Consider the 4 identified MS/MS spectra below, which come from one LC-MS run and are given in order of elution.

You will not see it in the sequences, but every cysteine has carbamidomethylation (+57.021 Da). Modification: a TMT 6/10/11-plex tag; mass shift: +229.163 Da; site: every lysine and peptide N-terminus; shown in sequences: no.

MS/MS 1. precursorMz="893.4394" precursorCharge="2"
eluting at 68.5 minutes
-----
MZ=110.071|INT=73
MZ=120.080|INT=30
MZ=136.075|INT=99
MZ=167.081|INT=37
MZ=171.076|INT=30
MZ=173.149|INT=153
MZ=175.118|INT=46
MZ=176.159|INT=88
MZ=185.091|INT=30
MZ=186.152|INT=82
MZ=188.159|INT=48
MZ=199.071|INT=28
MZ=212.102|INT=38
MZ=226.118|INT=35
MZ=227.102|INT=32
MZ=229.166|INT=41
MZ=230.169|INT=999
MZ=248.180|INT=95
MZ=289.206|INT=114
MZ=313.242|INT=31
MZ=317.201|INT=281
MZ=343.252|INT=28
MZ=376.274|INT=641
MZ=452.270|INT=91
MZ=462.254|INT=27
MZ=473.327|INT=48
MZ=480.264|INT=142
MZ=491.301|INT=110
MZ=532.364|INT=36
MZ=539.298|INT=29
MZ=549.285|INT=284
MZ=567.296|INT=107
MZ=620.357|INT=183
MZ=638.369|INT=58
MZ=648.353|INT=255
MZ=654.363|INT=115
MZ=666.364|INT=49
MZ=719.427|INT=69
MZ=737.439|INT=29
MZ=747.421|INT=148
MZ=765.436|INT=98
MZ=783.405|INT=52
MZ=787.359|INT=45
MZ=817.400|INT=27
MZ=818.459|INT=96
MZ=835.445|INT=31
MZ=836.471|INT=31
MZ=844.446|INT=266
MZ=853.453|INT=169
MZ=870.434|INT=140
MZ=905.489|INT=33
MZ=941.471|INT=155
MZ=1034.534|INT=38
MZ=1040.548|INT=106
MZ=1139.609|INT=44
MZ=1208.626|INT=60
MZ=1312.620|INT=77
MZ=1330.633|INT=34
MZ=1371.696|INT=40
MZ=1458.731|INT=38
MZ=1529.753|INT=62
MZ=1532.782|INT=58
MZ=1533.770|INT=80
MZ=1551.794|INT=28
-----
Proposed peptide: SYS[Phospho]VVASEYDK (confidence 99%)
Mods: phosphorylation on S3
Explained intensity: 66%
Bonds covered: 10 of 10
Annotated peaks:
-----
MZ=110.071|INT=73 [unknown]
MZ=120.080|INT=30 [unknown]
MZ=136.075|INT=99 [Imm-Y]
MZ=167.081|INT=37 [unknown]
MZ=171.076|INT=30 [unknown]
MZ=173.149|INT=153 [unknown]
MZ=175.118|INT=46 [unknown]
MZ=176.159|INT=88 [unknown]
MZ=185.091|INT=30 [unknown]
MZ=186.152|INT=82 [unknown]
MZ=188.159|INT=48 [unknown]
MZ=199.071|INT=28 [unknown]
MZ=212.102|INT=38 [unknown]
MZ=226.118|INT=35 [unknown]
MZ=227.102|INT=32 [unknown]
MZ=229.166|INT=41 [unknown]
MZ=230.169|INT=999 [whole tag]
MZ=248.180|INT=95 [unknown]
MZ=289.206|INT=114 [a1]
MZ=313.242|INT=31 [unknown]
MZ=317.201|INT=281 [b1]
MZ=343.252|INT=28 [unknown]
MZ=376.274|INT=641 [y1]
MZ=452.270|INT=91 [a2]
MZ=462.254|INT=27 [b2-H2O]
MZ=473.327|INT=48 [unknown]
MZ=480.264|INT=142 [b2]
MZ=491.301|INT=110 [y2]
MZ=532.364|INT=36 [unknown]
MZ=539.298|INT=29 [unknown]
MZ=549.285|INT=284 [b3-H3PO4]
MZ=567.296|INT=107 [unknown]
MZ=620.357|INT=183 [unknown]
MZ=638.369|INT=58 [unknown]
MZ=648.353|INT=255 [b4-H3PO4]
MZ=654.363|INT=115 [y3]
MZ=666.364|INT=49 [unknown]
MZ=719.427|INT=69 [unknown]
MZ=737.439|INT=29 [unknown]
MZ=747.421|INT=148 [b5-H3PO4]
MZ=765.436|INT=98 [unknown]
MZ=783.405|INT=52 [y4]
MZ=787.359|INT=45 [unknown]
MZ=817.400|INT=27 [unknown]
MZ=818.459|INT=96 [b6-H3PO4]
MZ=835.445|INT=31 [unknown]
MZ=836.471|INT=31 [unknown]
MZ=844.446|INT=266 [precursor-H3PO4 2+]
MZ=853.453|INT=169 [unknown]
MZ=870.434|INT=140 [y5]
MZ=905.489|INT=33 [b7-H3PO4]
MZ=941.471|INT=155 [y6]
MZ=1034.534|INT=38 [b8-H3PO4]
MZ=1040.548|INT=106 [y7]
MZ=1139.609|INT=44 [y8]
MZ=1208.626|INT=60 [y9-H3PO4]
MZ=1312.620|INT=77 [b10-H3PO4]
MZ=1330.633|INT=34 [unknown]
MZ=1371.696|INT=40 [y10-H3PO4]
MZ=1458.731|INT=38 [unknown]
MZ=1529.753|INT=62 [unknown]
MZ=1532.782|INT=58 [unknown]
MZ=1533.770|INT=80 [unknown]
MZ=1551.794|INT=28 [unknown]
-----

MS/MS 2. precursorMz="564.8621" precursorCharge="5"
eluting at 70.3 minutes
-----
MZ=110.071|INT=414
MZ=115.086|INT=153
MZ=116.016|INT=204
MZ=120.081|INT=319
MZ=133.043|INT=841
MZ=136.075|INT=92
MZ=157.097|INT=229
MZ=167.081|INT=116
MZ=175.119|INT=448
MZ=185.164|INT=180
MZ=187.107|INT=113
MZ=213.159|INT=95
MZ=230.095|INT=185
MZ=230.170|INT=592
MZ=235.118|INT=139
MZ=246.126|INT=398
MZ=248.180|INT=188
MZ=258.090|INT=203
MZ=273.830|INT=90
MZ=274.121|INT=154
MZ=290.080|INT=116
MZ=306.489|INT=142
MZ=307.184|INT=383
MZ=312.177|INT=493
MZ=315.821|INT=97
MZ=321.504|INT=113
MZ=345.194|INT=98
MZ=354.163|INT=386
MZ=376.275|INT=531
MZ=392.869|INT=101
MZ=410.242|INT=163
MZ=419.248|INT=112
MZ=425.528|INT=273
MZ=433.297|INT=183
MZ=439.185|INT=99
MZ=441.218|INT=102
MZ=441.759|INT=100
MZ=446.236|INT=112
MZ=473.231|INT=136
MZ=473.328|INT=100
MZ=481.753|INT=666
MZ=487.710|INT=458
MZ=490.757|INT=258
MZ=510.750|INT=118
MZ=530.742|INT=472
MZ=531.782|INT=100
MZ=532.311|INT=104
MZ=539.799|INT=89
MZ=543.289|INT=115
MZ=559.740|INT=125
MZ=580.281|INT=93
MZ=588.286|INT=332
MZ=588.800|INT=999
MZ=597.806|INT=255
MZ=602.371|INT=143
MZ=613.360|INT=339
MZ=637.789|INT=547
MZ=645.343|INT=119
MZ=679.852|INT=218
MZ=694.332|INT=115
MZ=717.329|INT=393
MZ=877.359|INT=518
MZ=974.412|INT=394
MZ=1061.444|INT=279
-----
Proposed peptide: RSAS[Phospho]PHDVDLCLVSPCEFEHR (confidence 95%); RS[Phospho]ASPHDVDLCLVSPCEFEHR (confidence 5%)
Mods: phosphorylation on S4
Explained intensity: 73%
Bonds covered: 13 of 20
Annotated peaks for the first candidate:
-----
MZ=110.071|INT=414 [Imm-H]
MZ=115.086|INT=153 [unknown]
MZ=116.016|INT=204 [unknown]
MZ=120.081|INT=319 [Imm-F]
MZ=133.043|INT=841 [Imm-C(cam)]
MZ=136.075|INT=92 [unknown]
MZ=157.097|INT=229 [unknown]
MZ=167.081|INT=116 [unknown]
MZ=175.119|INT=448 [y1]
MZ=185.164|INT=180 [internal-LV-CO]
MZ=187.107|INT=113 [internal-VS]
MZ=213.159|INT=95 [internal-LV]
MZ=230.095|INT=185 [internal-PC-CO]
MZ=230.170|INT=592 [whole tag]
MZ=235.118|INT=139 [internal-PH]
MZ=246.126|INT=398 [internal-LC-CO]
MZ=248.180|INT=188 [unknown]
MZ=258.090|INT=203 [internal-PC]
MZ=273.830|INT=90 [unknown]
MZ=274.121|INT=154 [internal-LC]
MZ=290.080|INT=116 [internal-CE]
MZ=306.489|INT=142 [unknown]
MZ=307.184|INT=383 [b4-H3PO4 2+]
MZ=312.177|INT=493 [y2]
MZ=315.821|INT=97 [b6 3+]
MZ=321.504|INT=113 [unknown]
MZ=345.194|INT=98 [unknown]
MZ=354.163|INT=386 [b7 3+]
MZ=376.275|INT=531 [unknown]
MZ=392.869|INT=101 [unknown]
MZ=410.242|INT=163 [unknown]
MZ=419.248|INT=112 [unknown]
MZ=425.528|INT=273 [b9 3+]
MZ=433.297|INT=183 [unknown]
MZ=439.185|INT=99 [y6 2+]
MZ=441.218|INT=102 [y3]
MZ=441.759|INT=100 [unknown]
MZ=446.236|INT=112 [unknown]
MZ=473.231|INT=136 [b6 2+]
MZ=473.328|INT=100 [unknown]
MZ=481.753|INT=666 [b7-H3PO4 2+]
MZ=487.710|INT=458 [y7 2+]
MZ=490.757|INT=258 [unknown]
MZ=510.750|INT=118 [unknown]
MZ=530.742|INT=472 [b7 2+]
MZ=531.782|INT=100 [unknown]
MZ=532.311|INT=104 [unknown]
MZ=539.799|INT=89 [unknown]
MZ=543.289|INT=115 [unknown]
MZ=559.740|INT=125 [unknown]
MZ=580.281|INT=93 [b8 2+]
MZ=588.286|INT=332 [y4]
MZ=588.800|INT=999 [b9-H3PO4 2+]
MZ=597.806|INT=255 [unknown]
MZ=602.371|INT=143 [unknown]
MZ=613.360|INT=339 [b4-H3PO4]
MZ=637.789|INT=547 [b9 2+]
MZ=645.343|INT=119 [b10-H3PO4 2+]
MZ=679.852|INT=218 [unknown]
MZ=694.332|INT=115 [b10 2+]
MZ=717.329|INT=393 [y5]
MZ=877.359|INT=518 [y6]
MZ=974.412|INT=394 [y7]
MZ=1061.444|INT=279 [y8]
-----

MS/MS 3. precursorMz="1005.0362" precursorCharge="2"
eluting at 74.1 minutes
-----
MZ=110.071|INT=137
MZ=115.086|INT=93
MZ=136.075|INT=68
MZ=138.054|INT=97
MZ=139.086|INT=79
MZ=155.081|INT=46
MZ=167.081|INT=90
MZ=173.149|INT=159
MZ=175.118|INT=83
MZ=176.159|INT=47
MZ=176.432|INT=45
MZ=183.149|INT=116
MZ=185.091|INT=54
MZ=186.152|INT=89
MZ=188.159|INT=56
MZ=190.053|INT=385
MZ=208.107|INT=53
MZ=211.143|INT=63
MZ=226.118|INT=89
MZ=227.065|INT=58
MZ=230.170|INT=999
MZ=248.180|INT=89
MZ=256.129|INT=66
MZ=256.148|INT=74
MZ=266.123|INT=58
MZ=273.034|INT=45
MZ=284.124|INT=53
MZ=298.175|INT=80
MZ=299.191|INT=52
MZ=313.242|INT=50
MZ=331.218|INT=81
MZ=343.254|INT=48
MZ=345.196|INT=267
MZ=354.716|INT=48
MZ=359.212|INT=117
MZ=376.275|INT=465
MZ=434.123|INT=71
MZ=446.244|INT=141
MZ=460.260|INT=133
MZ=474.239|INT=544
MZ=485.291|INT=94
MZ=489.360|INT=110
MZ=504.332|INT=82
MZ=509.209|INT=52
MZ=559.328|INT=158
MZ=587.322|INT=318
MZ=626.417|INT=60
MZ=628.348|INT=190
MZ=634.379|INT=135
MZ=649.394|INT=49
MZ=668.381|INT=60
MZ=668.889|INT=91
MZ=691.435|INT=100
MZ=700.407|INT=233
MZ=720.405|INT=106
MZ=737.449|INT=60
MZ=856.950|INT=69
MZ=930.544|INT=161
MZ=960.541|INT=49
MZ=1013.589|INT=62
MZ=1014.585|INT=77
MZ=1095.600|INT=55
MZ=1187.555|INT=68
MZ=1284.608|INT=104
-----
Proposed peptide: DEILPTT[Phospho]PISEQK (confidence 90%); DEILPT[Phospho]TPISEQK (confidence 5%)
Mods: phosphorylation on T7
Explained intensity: 47%
Bonds covered: 8 of 12
Annotated peaks for the first candidate:
-----
MZ=110.071|INT=137 [unknown]
MZ=115.086|INT=93 [unknown]
MZ=136.075|INT=68 [unknown]
MZ=138.054|INT=97 [unknown]
MZ=139.086|INT=79 [unknown]
MZ=155.081|INT=46 [unknown]
MZ=167.081|INT=90 [unknown]
MZ=173.149|INT=159 [unknown]
MZ=175.118|INT=83 [unknown]
MZ=176.159|INT=47 [unknown]
MZ=176.432|INT=45 [unknown]
MZ=183.149|INT=116 [unknown]
MZ=185.091|INT=54 [unknown]
MZ=186.152|INT=89 [unknown]
MZ=188.159|INT=56 [unknown]
MZ=190.053|INT=385 [unknown]
MZ=208.107|INT=53 [unknown]
MZ=211.143|INT=63 [unknown]
MZ=226.118|INT=89 [unknown]
MZ=227.065|INT=58 [unknown]
MZ=230.170|INT=999 [whole tag]
MZ=248.180|INT=89 [unknown]
MZ=256.129|INT=66 [unknown]
MZ=256.148|INT=74 [unknown]
MZ=266.123|INT=58 [unknown]
MZ=273.034|INT=45 [unknown]
MZ=284.124|INT=53 [unknown]
MZ=298.175|INT=80 [internal-PIS]
MZ=299.191|INT=52 [unknown]
MZ=313.242|INT=50 [unknown]
MZ=331.218|INT=81 [unknown]
MZ=343.254|INT=48 [unknown]
MZ=345.196|INT=267 [b1]
MZ=354.716|INT=48 [unknown]
MZ=359.212|INT=117 [unknown]
MZ=376.275|INT=465 [y1]
MZ=434.123|INT=71 [unknown]
MZ=446.244|INT=141 [a2]
MZ=460.260|INT=133 [unknown]
MZ=474.239|INT=544 [b2]
MZ=485.291|INT=94 [unknown]
MZ=489.360|INT=110 [unknown]
MZ=504.332|INT=82 [y2]
MZ=509.209|INT=52 [unknown]
MZ=559.328|INT=158 [a3]
MZ=587.322|INT=318 [b3]
MZ=626.417|INT=60 [unknown]
MZ=628.348|INT=190 [unknown]
MZ=634.379|INT=135 [unknown]
MZ=649.394|INT=49 [unknown]
MZ=668.381|INT=60 [unknown]
MZ=668.889|INT=91 [unknown]
MZ=691.435|INT=100 [unknown]
MZ=700.407|INT=233 [b4]
MZ=720.405|INT=106 [y4]
MZ=737.449|INT=60 [unknown]
MZ=856.950|INT=69 [unknown]
MZ=930.544|INT=161 [y6]
MZ=960.541|INT=49 [unknown]
MZ=1013.589|INT=62 [y7-H3PO4]
MZ=1014.585|INT=77 [y7-H3PO4 isotope]
MZ=1095.600|INT=55 [unknown]
MZ=1187.555|INT=68 [unknown]
MZ=1284.608|INT=104 [unknown]
-----

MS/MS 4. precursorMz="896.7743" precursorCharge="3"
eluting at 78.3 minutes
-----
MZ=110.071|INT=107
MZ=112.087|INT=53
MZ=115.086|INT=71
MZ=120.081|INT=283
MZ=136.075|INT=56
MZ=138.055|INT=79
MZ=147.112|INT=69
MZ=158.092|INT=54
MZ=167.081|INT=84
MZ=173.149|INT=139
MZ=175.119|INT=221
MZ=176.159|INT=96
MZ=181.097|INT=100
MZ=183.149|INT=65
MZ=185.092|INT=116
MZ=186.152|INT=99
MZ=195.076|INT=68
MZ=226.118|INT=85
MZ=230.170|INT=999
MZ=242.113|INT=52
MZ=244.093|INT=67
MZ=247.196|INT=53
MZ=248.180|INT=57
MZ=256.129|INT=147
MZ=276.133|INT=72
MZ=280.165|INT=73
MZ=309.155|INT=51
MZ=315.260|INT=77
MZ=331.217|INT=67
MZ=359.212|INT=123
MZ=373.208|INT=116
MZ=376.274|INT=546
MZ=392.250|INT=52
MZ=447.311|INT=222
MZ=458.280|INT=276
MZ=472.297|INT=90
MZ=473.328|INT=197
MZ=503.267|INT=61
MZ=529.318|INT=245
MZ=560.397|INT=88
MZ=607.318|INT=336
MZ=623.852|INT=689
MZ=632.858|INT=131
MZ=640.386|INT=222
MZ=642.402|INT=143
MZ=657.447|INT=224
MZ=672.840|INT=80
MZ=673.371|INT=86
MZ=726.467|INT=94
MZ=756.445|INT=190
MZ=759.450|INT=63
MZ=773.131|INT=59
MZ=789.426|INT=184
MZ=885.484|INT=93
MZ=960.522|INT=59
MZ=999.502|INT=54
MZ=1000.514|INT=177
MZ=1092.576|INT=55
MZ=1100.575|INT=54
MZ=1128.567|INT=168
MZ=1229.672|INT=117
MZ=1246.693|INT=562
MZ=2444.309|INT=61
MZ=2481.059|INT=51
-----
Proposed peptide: EIGINEDQFQEACTS[Phospho]PLAK (confidence 95%)
Mods: phosphorylation on S15
Explained intensity: 40%
Bonds covered: 12 of 18
Annotated peaks:
-----
MZ=110.071|INT=107 [unknown]
MZ=112.087|INT=53 [unknown]
MZ=115.086|INT=71 [unknown]
MZ=120.081|INT=283 [Imm-F]
MZ=136.075|INT=56 [unknown]
MZ=138.055|INT=79 [unknown]
MZ=147.112|INT=69 [unknown]
MZ=158.092|INT=54 [unknown]
MZ=167.081|INT=84 [unknown]
MZ=173.149|INT=139 [unknown]
MZ=175.119|INT=221 [unknown]
MZ=176.159|INT=96 [unknown]
MZ=181.097|INT=100 [unknown]
MZ=183.149|INT=65 [unknown]
MZ=185.092|INT=116 [unknown]
MZ=186.152|INT=99 [unknown]
MZ=195.076|INT=68 [unknown]
MZ=226.118|INT=85 [unknown]
MZ=230.170|INT=999 [whole tag]
MZ=242.113|INT=52 [unknown]
MZ=244.093|INT=67 [unknown]
MZ=247.196|INT=53 [unknown]
MZ=248.180|INT=57 [unknown]
MZ=256.129|INT=147 [unknown]
MZ=276.133|INT=72 [unknown]
MZ=280.165|INT=73 [unknown]
MZ=309.155|INT=51 [unknown]
MZ=315.260|INT=77 [unknown]
MZ=331.217|INT=67 [a1]
MZ=359.212|INT=123 [b1]
MZ=373.208|INT=116 [unknown]
MZ=376.274|INT=546 [y1]
MZ=392.250|INT=52 [unknown]
MZ=447.311|INT=222 [y2]
MZ=458.280|INT=276 [unknown]
MZ=472.297|INT=90 [b2]
MZ=473.328|INT=197 [unknown]
MZ=503.267|INT=61 [unknown]
MZ=529.318|INT=245 [b3]
MZ=560.397|INT=88 [y3]
MZ=607.318|INT=336 [unknown]
MZ=623.852|INT=689 [unknown]
MZ=632.858|INT=131 [unknown]
MZ=640.386|INT=222 [unknown]
MZ=642.402|INT=143 [b4]
MZ=657.447|INT=224 [y4]
MZ=672.840|INT=80 [unknown]
MZ=673.371|INT=86 [unknown]
MZ=726.467|INT=94 [y5-H3PO4]
MZ=756.445|INT=190 [b5]
MZ=759.450|INT=63 [unknown]
MZ=773.131|INT=59 [unknown]
MZ=789.426|INT=184 [unknown]
MZ=885.484|INT=93 [b6]
MZ=960.522|INT=59 [unknown]
MZ=999.502|INT=54 [unknown]
MZ=1000.514|INT=177 [b7]
MZ=1092.576|INT=55 [unknown]
MZ=1100.575|INT=54 [a8]
MZ=1128.567|INT=168 [b8]
MZ=1229.672|INT=117 [unknown]
MZ=1246.693|INT=562 [unknown]
MZ=2444.309|INT=61 [unknown]
MZ=2481.059|INT=51 [unknown]
-----

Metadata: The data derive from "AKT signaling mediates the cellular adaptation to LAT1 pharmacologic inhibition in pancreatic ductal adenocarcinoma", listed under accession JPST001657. The sample was taken from Homo sapiens. The study asks how pancreatic cancer cells adapt to pharmacologic inhibition of the amino acid transporter LAT1. MIA PaCa-2 cells were treated with the LAT1 inhibitor JPH203, and a second experiment combined it with the AKT inhibitor MK-2206. Each experiment is one TMT-multiplexed set: the phosphoproteomics set was enriched by IMAC and run as several fractions, and the combination set was run as two runs. Protein cleavage by trypsin. Mass spectrometer: Q Exactive.